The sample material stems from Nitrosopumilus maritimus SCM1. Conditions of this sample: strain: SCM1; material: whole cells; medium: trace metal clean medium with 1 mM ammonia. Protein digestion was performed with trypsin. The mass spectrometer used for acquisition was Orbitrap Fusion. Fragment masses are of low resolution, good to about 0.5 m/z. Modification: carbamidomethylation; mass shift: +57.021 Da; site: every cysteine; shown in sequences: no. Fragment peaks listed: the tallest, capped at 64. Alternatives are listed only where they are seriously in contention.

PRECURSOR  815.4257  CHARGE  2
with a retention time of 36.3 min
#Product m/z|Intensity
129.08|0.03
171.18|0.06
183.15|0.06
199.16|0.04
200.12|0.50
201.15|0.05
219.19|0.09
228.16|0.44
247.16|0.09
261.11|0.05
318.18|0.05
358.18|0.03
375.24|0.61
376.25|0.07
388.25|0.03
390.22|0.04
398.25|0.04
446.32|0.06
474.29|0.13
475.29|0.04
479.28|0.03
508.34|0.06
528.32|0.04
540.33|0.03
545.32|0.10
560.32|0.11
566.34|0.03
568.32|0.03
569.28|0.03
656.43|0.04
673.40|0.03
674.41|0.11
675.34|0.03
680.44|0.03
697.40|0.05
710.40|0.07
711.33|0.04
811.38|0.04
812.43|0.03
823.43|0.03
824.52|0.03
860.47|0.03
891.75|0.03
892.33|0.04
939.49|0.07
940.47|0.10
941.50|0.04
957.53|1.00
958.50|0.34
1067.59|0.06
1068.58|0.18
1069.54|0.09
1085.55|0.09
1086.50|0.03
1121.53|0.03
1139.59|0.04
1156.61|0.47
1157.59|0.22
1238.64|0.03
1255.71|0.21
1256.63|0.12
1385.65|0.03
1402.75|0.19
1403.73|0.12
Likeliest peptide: NIFVAQPWNGLENK (secure)
Intensity explained: 83% | Order not shown by the fragments: N1-I2, G10-L11, N13-K14
Labelled peaks:
- 261.11: y_2+ +NK
- 390.22: y_3+ +E
- 560.32: y_5+ +GL
- 674.41: y_6+ +N
- 860.47: y_7+ +W
- 957.53: y_8+ +P
- 479.28: y_8++
- 1085.55: y_9+ +Q
- 1156.61: y_10+ +A
- 1255.71: y_11+ +V
- 1402.75: y_12+ +F
- 228.16: b_2+ +NI
- 375.24: b_3+ +F
- 474.29: b_4+ +V
- 545.32: b_5+ +A
- 673.40: b_6+ +Q
- 129.08: y_1-H2O+
- 940.47: y_8-NH3+
- 1067.59: y_9-H2O+
- 1068.58: y_9-NH3+
- 1139.59: y_10-NH3+
- 1238.64: y_11-NH3+
- 1385.65: y_12-NH3+
- 358.18: b_3-NH3+
- 528.32: b_5-NH3+
- 200.12: a_2+
- 446.32: a_4+
- 376.25: b_3+ isotope
- 475.29: b_4+ isotope
- 675.34: y_6+ isotope
- 941.50: y_8-NH3+ isotope
- 958.50: y_8+ isotope
- 1069.54: y_9-NH3+ isotope
- 1086.50: y_9+ isotope
- 1157.59: y_10+ isotope
- 1256.63: y_11+ isotope
- 1403.73: y_12+ isotope